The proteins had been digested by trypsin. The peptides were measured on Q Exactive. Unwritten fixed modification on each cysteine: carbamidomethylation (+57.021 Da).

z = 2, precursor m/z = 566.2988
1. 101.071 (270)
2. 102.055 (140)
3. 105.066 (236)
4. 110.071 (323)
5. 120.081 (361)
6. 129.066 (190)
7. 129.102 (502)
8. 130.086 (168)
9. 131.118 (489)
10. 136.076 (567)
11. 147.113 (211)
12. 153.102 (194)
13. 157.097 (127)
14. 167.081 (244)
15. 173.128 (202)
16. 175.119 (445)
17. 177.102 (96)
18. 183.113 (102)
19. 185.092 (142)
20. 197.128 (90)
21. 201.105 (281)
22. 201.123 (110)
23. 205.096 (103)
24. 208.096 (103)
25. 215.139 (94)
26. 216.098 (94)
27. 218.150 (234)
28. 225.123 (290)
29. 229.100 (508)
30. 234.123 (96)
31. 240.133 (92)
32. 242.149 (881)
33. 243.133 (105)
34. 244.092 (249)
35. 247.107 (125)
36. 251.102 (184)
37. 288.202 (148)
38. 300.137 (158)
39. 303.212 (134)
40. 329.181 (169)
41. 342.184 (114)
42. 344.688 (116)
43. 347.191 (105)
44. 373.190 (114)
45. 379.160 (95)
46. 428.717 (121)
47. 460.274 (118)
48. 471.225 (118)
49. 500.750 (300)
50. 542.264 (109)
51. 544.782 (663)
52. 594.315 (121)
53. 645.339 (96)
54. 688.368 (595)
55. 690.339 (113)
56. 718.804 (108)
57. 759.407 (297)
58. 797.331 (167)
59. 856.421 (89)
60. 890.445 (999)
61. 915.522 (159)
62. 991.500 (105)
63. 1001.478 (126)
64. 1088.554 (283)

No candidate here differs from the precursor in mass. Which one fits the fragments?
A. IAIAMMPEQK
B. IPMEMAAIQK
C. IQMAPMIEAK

(C)

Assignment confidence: almost certain
Interpreted peaks: 147.113 (y1 +K), 218.150 (y2 +A), 347.191 (y3 +E), 460.274 (y4 +I), 688.368 (y6 +PM), 344.688 (y6++), 759.407 (y7 +A), 890.445 (y8 +M), 242.149 (b2 +IQ), 373.190 (b3 +M), 129.102 (y1-H2O), 130.086 (y1-NH3), 201.123 (y2-NH3), 329.181 (y3-H2O), 1001.478 (y9-NH3), 500.750 (y9-H2O++), 225.123 (b2-NH3), 300.137 (int. MAP), 342.184 (int. PMI), 471.225 (int. PMIE), 542.264 (int. PMIEA), 101.071 (imm Q), 102.055 (imm E)
Probably co-isolated: AGDYTVPSTIEEEKR, 3+, precursor 565.61. Ions: 129.066 (b2), 175.119 (y1), 244.092 (b3), 303.212 (y2), 690.339 (y5), 991.500 (y8), 1088.554 (y9)